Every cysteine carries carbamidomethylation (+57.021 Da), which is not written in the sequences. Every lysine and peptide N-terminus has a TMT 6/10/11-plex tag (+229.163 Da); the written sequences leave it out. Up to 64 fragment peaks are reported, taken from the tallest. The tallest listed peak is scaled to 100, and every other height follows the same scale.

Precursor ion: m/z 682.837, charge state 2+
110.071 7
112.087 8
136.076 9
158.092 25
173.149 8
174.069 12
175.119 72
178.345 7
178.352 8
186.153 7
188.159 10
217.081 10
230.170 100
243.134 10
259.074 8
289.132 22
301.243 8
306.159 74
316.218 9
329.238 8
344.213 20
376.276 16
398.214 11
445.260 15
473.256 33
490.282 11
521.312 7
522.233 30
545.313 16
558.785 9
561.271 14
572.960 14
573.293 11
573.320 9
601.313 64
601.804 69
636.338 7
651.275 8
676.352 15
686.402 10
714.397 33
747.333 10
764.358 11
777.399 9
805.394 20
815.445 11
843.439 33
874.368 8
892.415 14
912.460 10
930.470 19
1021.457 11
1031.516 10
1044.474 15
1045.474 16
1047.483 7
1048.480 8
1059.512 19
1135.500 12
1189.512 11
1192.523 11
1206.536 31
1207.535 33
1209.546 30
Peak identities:
- y1 +R, 175.119
- y2 +M, 306.159
- y4 +SE, 522.233
- y5 +E, 651.275
- y6 +L, 764.358
- y7 +Q, 892.415
- y8 +E, 1021.457
- b1 +N, 344.213
- b2 +E, 473.256
- b3 +Q, 601.313
- b4 +L, 714.397
- b5 +E, 843.439
- b6 +S, 930.470
- b7 +E, 1059.512
- y1-NH3, 158.092
- y2-NH3, 289.132
- y6-NH3, 747.333
- b6-H2O, 912.460
- a1, 316.218
- a2, 445.260
- a3, 573.320
- a4, 686.402
- a5, 815.445
- a7, 1031.516
- internal ES, 217.081
- internal LE, 243.134
- immonium R-NH3, 112.087
- whole tag, 230.170
Plausible peptides: {"NEQLESEMR": "99%"}
Modified residues: only the fixed ones
Theoretical neutral mass: 1363.6605 Da
Backbone bonds with an ion: 8 of 8
Species: Mus musculus
Order not fixed by the main ion series: none

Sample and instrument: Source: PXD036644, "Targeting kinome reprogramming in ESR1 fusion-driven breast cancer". The study's record names Homo sapiens and Mus musculus. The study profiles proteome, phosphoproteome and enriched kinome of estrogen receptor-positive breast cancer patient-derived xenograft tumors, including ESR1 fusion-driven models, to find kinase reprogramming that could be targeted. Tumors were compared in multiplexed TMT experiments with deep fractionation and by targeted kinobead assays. Sample details: material: patient-derived xenograft tumor; clinical group: ER-positive breast cancer; fraction: 04. Cleavage enzyme: trypsin. Instrument: LTQ Orbitrap, HCD.